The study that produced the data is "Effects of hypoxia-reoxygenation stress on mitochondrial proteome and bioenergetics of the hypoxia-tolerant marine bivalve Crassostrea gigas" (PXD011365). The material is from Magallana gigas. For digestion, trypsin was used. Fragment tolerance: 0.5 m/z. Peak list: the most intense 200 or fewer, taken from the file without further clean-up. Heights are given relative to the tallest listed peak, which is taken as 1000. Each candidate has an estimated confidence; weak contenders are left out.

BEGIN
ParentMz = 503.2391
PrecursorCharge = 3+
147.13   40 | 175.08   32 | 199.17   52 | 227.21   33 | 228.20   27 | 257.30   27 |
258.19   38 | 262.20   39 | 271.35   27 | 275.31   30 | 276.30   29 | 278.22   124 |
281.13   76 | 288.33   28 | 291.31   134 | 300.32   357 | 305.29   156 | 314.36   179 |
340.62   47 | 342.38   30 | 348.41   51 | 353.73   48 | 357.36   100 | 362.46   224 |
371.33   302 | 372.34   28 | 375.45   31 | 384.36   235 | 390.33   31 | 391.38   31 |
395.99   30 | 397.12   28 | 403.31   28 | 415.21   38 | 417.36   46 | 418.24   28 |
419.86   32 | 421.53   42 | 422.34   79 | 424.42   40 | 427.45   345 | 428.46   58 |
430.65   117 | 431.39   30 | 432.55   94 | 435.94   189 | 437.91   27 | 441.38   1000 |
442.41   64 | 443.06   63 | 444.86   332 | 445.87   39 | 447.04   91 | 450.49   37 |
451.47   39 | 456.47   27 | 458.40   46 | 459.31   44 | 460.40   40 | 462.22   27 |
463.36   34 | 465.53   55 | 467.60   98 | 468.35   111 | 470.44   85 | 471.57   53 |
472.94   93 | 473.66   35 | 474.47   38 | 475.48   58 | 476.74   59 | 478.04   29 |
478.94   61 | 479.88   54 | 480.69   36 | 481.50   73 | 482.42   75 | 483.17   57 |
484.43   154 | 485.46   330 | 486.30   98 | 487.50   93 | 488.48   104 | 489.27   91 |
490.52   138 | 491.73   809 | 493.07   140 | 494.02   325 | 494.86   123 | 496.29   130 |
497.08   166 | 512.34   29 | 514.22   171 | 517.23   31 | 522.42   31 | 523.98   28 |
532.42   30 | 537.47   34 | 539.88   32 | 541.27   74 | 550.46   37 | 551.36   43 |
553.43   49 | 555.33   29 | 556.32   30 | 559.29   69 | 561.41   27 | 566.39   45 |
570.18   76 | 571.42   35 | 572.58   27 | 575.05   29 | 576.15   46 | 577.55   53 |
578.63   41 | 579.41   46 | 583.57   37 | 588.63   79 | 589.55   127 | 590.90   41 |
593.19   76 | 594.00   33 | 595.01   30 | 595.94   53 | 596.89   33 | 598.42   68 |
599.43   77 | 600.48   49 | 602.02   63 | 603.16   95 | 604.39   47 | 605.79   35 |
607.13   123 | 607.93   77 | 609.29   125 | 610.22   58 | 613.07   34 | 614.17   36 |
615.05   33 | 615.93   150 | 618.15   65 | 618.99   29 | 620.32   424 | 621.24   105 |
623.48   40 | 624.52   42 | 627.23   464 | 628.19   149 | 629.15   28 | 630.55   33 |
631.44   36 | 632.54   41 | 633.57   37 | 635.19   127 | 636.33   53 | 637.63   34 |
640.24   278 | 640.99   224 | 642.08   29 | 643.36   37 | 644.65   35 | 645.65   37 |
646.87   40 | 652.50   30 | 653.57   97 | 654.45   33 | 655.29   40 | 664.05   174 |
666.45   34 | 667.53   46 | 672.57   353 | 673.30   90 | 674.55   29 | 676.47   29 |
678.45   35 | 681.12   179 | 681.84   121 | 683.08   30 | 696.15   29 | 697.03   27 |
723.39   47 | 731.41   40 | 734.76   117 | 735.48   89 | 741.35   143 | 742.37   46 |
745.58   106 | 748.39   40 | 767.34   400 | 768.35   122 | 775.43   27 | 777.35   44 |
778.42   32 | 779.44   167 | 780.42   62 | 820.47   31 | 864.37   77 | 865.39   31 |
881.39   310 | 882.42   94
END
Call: SHMGTINFNDIMK (very strong, 99%)
Molecular formula: C64H102N18O20S2; Calculated monoisotopic mass: 1506.6959 Da; Explained intensity: 28%; Neutral mass: 1506.695 Da; Order taken from the database: S1-T5, N9-I11
Peak annotations: [(147.13, "y1"), (278.22, "y2"), (305.29, "b6-H2O++"), (314.36, "b6++"), (371.33, "b7++"), (384.36, "y6++"), (441.38, "y7++"), (444.86, "b8++"), (514.22, "b5"), (609.29, "b6-H2O"), (610.22, "b6-H2O M+1"), (615.93, "b11++"), (620.32, "y5"), (621.24, "y5 M+1"), (627.23, "b6"), (628.19, "b6 M+1"), (741.35, "b7"), (742.37, "b7 M+1"), (767.34, "y6"), (768.35, "y6 M+1"), (881.39, "y7"), (882.42, "y7 M+1")]